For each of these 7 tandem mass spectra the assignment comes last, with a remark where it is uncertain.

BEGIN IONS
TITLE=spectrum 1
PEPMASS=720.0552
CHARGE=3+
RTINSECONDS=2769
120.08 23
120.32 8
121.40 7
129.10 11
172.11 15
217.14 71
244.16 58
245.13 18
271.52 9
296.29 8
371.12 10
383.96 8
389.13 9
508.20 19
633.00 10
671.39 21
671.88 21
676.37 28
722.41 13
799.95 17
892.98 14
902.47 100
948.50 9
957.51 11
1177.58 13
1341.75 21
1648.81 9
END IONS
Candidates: {"MLQDAGVTPTSDKLLTEIPK isolated at M+1": 0.90}
Labelled peaks: a2 = 217.14, y2 = 244.16, y12^2+ 13C = 671.88, y12^2+ = 671.39, y12 = 1341.75, b2 = 245.13, y15^2+ = 799.95, y17^2+ = 892.98, b18^2+ = 957.51, y1-18 = 129.10, b18-18^2+ = 948.50

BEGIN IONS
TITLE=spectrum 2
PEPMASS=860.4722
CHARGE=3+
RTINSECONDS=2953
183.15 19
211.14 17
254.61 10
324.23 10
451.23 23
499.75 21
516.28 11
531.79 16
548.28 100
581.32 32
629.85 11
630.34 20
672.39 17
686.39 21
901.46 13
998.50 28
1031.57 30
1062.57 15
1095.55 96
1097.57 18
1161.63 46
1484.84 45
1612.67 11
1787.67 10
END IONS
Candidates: {"PRPAPGASTGGLVPLLPPPP(+15.99)GAGSMIR": 0.50, "PRPAPGASTGGLVPLLPPPPGAGSM(+15.99)IR": 0.40, "something else": 0.10}
Labelled peaks for the leading candidate: y11^2+ = 548.28, y11 = 1095.55, b13 = 1161.63, b16 = 1484.84, b13^2+ = 581.32, y10 = 998.50, y9^2+ = 451.23, y10^2+ = 499.75, b15^2+ = 686.39, b7-17 = 630.34, PL-28 internal = 183.15, PL internal = 211.14, b12^2+ = 531.79, b12 = 1062.57, y9 = 901.46, b14^2+ = 629.85, PLL internal = 324.23

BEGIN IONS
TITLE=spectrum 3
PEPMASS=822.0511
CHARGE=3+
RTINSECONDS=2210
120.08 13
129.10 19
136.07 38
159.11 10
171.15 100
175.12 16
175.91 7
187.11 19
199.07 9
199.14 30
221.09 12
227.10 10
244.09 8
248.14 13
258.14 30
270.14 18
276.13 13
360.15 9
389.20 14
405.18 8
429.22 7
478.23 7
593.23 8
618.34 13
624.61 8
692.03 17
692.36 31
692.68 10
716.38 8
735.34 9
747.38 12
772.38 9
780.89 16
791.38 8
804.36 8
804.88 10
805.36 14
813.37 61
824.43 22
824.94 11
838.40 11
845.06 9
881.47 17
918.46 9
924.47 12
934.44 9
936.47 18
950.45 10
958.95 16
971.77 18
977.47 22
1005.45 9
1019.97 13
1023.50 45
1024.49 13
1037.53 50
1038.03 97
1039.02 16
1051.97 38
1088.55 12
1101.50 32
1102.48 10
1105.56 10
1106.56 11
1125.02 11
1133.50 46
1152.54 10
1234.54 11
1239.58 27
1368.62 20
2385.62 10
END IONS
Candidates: {"VVYGENEIEM(+31.99)YKTEEGLIC(+57.02)R": 0.40, "something else": 0.60}
Labelled peaks: a2 = 171.15, y18^2+ = 1133.50, imm. Y = 136.07, y17^2+ = 1051.97, b2 = 199.14, y8 = 977.47, y1 = 175.12, y15^2+ = 958.95, y5 = 618.34, y9-17 = 1088.55, y6 = 747.38, y9 13C = 1106.56, y9 = 1105.56, b12-18^2+ = 735.34

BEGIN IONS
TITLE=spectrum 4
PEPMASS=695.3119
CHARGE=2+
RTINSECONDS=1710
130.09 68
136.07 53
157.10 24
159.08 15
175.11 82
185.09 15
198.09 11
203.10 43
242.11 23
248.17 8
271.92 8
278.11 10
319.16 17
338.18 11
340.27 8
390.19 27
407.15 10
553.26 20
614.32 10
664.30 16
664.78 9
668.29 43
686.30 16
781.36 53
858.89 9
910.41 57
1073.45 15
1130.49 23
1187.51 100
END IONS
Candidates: {"TTGGYEIDYAGS(+27.99)K": 0.90}
Labelled peaks: y11 = 1187.51, a2 = 175.11, y1-17 = 130.09, y8 = 910.41, y7 = 781.36, imm. Y = 136.07, y6 = 668.29, b2 = 203.10, y4 = 390.19, y10 = 1130.49, b3-18 = 242.11, y5 = 553.26, y3 = 319.16, prec-18^2+ = 686.30, TG internal = 159.08, b2-18 = 185.09, GGY internal = 278.11, GGYE internal = 407.15

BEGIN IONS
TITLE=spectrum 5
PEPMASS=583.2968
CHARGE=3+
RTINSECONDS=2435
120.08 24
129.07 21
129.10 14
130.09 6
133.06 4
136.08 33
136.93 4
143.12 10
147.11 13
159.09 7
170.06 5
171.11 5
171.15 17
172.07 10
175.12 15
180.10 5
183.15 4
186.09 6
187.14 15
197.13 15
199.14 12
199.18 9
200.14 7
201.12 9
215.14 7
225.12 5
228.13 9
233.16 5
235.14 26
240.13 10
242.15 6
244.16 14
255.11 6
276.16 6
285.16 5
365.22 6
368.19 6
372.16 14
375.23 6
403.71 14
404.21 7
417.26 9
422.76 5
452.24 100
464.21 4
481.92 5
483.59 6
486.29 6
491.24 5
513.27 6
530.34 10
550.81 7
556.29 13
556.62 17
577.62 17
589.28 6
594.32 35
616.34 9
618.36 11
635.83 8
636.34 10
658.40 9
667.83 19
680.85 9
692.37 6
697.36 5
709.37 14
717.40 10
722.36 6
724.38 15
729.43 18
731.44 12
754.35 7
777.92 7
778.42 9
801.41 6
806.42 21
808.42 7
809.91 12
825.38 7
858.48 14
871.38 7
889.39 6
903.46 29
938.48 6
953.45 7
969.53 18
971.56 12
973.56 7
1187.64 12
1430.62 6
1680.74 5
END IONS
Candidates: {"GAGNLM(+15.99)SELEAQLNKR isolated at M+1": 0.98}
Labelled peaks: y10^2+ = 594.32, b2 = 129.07, y11^2+ = 667.83, y6 = 729.43, y1 = 175.12, y12^2+ = 724.38, y7 = 858.48, y8 = 971.56, y14^2+ = 809.91, y10 = 1187.64, y4 = 530.34, y11-64^2+ 13C = 636.34, y5 = 658.40, y3 = 417.26, y11-64^2+ = 635.83, b9-18 = 871.38, y9^2+ = 550.81, b9 = 889.39, y6^2+ = 365.22, y8^2+ = 486.29, b3 = 186.09, y14-17^2+ = 801.41, GNL internal = 285.16

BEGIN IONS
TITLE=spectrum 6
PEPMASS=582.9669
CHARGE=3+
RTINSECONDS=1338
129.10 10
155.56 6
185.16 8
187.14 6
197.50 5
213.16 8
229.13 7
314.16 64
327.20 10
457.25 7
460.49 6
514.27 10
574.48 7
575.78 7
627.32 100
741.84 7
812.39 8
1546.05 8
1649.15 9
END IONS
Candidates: {"VINVNGPP(+15.99)GAGGAP(+15.99)GPQGR": 0.35, "something else": 0.65}
Labelled peaks: y6 = 627.32, y6^2+ = 314.16, b3 = 327.20, y5 = 514.27, b2 = 213.16, y9 = 812.39, a2 = 185.16, y4 = 457.25, y4^2+ = 229.13, y13^2+ = 575.78

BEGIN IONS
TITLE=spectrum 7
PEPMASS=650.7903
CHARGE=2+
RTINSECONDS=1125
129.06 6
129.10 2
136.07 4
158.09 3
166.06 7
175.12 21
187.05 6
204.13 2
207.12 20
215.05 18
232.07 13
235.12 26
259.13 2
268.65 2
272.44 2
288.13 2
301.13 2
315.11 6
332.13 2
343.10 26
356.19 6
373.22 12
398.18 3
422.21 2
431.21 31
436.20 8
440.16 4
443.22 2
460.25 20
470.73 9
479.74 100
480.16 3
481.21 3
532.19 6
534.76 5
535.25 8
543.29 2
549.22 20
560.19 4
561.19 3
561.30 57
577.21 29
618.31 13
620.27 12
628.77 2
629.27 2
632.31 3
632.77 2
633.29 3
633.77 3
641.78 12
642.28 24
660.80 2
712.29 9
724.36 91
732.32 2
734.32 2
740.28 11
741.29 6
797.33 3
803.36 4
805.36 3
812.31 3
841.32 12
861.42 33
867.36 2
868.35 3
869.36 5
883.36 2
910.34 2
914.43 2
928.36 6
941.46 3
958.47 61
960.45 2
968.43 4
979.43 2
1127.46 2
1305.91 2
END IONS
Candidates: {"C(+39.99)AQPHYTSPTR": 0.75, "something else": 0.25}
Labelled peaks: y8^2+ = 479.74, y6 = 724.36, y8 = 958.47, y5 = 561.30, y7 = 861.42, y7^2+ = 431.21, b5 = 577.21, PH internal = 235.12, b3 = 343.10, prec-17^2+ = 642.28, y1 = 175.12, PH-28 internal = 207.12, y4 = 460.25, a5 = 549.22, b2 = 215.05, b7 = 841.32, y3 = 373.22, prec-18^2+ = 641.78, b6 = 740.28, a6 = 712.29, y8-18^2+ = 470.73, y9-17^2+ = 535.25, a2 = 187.05, y3-17 = 356.19, a3 = 315.11, b8 = 928.36, y9-18^2+ = 534.76, b4 = 440.16, b5-17 = 560.19, imm. Y = 136.07, y1-17 = 158.09, PHY internal = 398.18, y7-18^2+ = 422.21, y5-18 = 543.29, b8-18 = 910.34, y4-17 = 443.22, HY internal = 301.13

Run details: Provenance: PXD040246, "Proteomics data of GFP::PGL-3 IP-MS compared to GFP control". Taxonomy: Caenorhabditis elegans. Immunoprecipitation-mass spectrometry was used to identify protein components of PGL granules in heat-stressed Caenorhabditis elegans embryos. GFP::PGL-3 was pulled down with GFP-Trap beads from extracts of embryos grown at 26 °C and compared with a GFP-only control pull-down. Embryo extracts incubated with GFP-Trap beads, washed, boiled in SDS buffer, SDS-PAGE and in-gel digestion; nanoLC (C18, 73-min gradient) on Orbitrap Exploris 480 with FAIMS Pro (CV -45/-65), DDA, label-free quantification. The sample: material: embryos; treatment: heat stress (26 °C); extract: GFP-Trap immunoprecipitation. The sample was digested using trypsin. Mass spectrometer: Orbitrap Exploris 480. Fragmentation method: HCD.